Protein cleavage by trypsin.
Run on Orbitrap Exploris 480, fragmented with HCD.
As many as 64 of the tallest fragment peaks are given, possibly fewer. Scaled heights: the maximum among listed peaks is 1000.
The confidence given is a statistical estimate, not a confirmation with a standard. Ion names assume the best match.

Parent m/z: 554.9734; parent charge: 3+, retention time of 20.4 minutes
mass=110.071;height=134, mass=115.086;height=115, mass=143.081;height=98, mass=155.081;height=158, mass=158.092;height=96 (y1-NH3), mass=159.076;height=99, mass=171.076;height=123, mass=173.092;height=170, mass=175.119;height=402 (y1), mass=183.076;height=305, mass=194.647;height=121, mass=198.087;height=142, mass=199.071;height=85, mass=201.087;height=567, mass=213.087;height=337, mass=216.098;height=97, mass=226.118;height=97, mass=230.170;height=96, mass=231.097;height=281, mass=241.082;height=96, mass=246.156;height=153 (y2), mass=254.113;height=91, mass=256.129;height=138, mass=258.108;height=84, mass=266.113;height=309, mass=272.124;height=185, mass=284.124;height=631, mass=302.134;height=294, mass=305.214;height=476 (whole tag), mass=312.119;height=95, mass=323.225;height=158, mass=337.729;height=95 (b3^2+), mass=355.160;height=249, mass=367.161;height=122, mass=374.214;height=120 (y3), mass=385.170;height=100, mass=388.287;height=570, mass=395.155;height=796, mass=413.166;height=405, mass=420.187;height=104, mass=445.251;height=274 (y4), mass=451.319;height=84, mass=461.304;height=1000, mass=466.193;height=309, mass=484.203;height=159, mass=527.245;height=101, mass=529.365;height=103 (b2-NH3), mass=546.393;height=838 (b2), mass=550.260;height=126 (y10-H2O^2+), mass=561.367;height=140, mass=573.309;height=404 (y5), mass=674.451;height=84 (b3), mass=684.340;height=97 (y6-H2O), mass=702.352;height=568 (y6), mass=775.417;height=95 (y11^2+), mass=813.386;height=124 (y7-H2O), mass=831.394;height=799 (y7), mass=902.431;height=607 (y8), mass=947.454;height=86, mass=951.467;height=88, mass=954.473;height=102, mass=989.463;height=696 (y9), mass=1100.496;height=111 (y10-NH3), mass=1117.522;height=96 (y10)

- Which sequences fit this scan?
    LK(+304.21)QSAEEQAQAR | confident